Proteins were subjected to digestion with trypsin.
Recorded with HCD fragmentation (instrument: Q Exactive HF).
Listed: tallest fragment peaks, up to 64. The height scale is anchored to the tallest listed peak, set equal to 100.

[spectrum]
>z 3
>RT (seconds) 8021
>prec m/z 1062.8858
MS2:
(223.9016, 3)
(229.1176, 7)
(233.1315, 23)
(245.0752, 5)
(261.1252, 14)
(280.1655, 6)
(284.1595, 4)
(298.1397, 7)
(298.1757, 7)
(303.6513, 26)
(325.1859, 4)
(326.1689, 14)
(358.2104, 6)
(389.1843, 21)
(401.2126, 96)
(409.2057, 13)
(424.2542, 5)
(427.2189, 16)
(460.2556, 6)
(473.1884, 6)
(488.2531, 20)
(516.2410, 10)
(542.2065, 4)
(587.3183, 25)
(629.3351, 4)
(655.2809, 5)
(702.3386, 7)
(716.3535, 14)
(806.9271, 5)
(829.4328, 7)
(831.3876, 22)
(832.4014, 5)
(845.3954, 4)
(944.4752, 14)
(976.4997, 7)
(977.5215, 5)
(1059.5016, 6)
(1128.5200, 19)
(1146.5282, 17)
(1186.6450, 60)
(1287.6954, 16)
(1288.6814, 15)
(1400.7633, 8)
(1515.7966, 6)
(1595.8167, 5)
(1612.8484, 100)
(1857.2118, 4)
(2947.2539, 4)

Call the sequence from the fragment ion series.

Converting the precursor at m/z 1062.8858 (3+) to neutral mass gives 3185.636 Da.

y-ion series, C-terminus onward, starting at 19.018 (water plus a proton):
y? 401.2126: +382.1948 = a gap, left open
y? 516.2410: +115.0284 = D
y? 629.3351: +113.0941 = L/I
y? 716.3535: +87.0184 = S
y? 829.4328: +113.0793 = L/I
y? 976.4997: +147.0669 = F
y? 1186.6450: +210.1453 = a gap that could be L/I + P
y? 1287.6954: +101.0504 = T
y? 1400.7633: +113.0679 = L/I
y? 1515.7966: +115.0333 = D
y? 1612.8484: +97.0518 = P
End of the y ladder to MH+: 1573.79 = a gap, left open

Here is the b series, read from the N-terminus and starting from a proton (1.007):
b2 261.1252: +260.1179 = a gap that could be L/I + M(+15.99), or P + Y
b3 389.1843: +128.0591 = Q
b4 488.2531: +99.0688 = V
b5 587.3183: +99.0652 = V
b6 702.3386: +115.0203 = D
b7 831.3876: +129.0490 = E
b8 944.4752: +113.0876 = L/I
b9 1059.5016: +115.0264 = D
b10 1146.5282: +87.0266 = S

From b 1146.5282, y 1612.8484 and the neutral mass: 428.27 = a gap, left open

Reading, N- to C-terminus: {260.1179}QVVDELDS{428.27}PDLT{210.1453}FLSLD{382.1948} (unresolved stretches are given as masses). L is written for L/I.

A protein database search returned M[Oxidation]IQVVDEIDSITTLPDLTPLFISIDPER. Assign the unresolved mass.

260.1179 = M[Oxidation]I (calculated 260.119)
428.27 = ITTL (calculated 428.263)
210.1453 = PL (calculated 210.137)
382.1948 = PER (calculated 382.196)
The whole peptide comes to 3185.642 Da, against 3185.636 measured.

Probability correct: 0.99
Peak labels: 229.1176 = int ID, 233.1315 = a2, 245.0752 = int DE, 261.1252 = b2, 325.1859 = b3-64, 326.1689 = int LPD, 358.2104 = int PLF, 389.1843 = b3, 401.2126 = y3, 424.2542 = b4-64, 427.2189 = int TLPD, 460.2556 = a4, 473.1884 = int DEID, 488.2531 = b4, 516.2410 = y4, 587.3183 = b5, 629.3351 = y5, 702.3386 = b6, 716.3535 = y6, 806.9271 = y14^2, 829.4328 = y7, 831.3876 = b7, 944.4752 = b8, 976.4997 = y8, 1059.5016 = b9, 1128.5200 = b10-18, 1146.5282 = b10, 1186.6450 = y10, 1287.6954 = y11, 1400.7633 = y12, 1515.7966 = y13, 1595.8167 = y14-17, 1612.8484 = y14